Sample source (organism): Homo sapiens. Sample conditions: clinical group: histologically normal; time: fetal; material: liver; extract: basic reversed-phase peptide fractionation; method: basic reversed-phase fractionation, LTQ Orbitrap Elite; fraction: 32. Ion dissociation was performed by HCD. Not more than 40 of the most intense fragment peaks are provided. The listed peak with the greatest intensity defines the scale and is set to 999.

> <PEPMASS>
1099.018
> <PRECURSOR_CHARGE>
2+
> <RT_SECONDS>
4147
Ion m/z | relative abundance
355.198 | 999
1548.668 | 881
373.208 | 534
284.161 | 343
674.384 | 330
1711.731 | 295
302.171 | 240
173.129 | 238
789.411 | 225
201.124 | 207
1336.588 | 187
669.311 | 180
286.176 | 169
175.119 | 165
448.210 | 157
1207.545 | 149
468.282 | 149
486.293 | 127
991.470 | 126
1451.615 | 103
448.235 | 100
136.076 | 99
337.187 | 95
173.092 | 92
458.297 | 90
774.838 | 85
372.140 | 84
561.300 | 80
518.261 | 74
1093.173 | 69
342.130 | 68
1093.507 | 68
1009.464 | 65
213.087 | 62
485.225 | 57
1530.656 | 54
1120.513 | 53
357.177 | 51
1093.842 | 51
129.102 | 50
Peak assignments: 355.198 [b4-H2O], 1548.668 [y14], 373.208 [b4], 284.161 [b3-H2O], 674.384 [y6], 1711.731 [y15], 302.171 [b3], 173.129 [a2], 789.411 [y7], 201.124 [b2], 1336.588 [y12], 286.176 [int. ITA], 175.119 [y1], 448.210 [y4], 1207.545 [y11], 468.282 [b5-H2O], 486.293 [b5], 991.470 [y9], 1451.615 [y13], 136.076 [imm Y], 173.092 [int. TA], 458.297 [a5], 774.838 [y14^2], 561.300 [y5], 342.130 [int. PDE], 213.087 [int. PD], 1530.656 [y14-H2O], 1120.513 [y10]
Shortlist:
#1 SITAIYPDESESDDLIGSER (99%)
Chemical formula: C92H145N23O39
Monoisotopic mass: 2196.0070 Da
Matched intensity: 87%
Bonds covered: 15 of 19
Order not shown by the fragments: S1-I2, S12-D13, G17-E19